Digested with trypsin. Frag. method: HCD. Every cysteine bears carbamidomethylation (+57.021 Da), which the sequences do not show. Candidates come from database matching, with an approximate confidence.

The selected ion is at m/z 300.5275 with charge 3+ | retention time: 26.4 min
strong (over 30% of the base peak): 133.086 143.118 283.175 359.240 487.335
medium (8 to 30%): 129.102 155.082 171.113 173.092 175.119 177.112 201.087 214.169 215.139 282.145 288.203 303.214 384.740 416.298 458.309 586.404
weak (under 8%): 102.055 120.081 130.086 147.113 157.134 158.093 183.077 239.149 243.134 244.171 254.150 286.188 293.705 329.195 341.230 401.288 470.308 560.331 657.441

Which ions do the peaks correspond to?
- 147.113: y1
- 303.214: y2
- 416.298: y3
- 487.335: y4
- 244.171: y4^2+
- 586.404: y5
- 293.705: y5^2+
- 657.441: y6
- 243.134: b2
- 129.102: y1-H2O
- 130.086: y1-NH3
- 286.188: y2-NH3
- 470.308: y4-NH3
- 384.740: y7-H2O^2+
- 215.139: a2
- 143.118: internal-AV-CO
- 171.113: internal-AV
- 173.092: internal-EA-CO
- 183.077: internal-EA-H2O
- 201.087: internal-EA
- 341.230: internal-ALR
- 102.055: imm. E

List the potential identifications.
LEAVALRK [almost certain, 99%]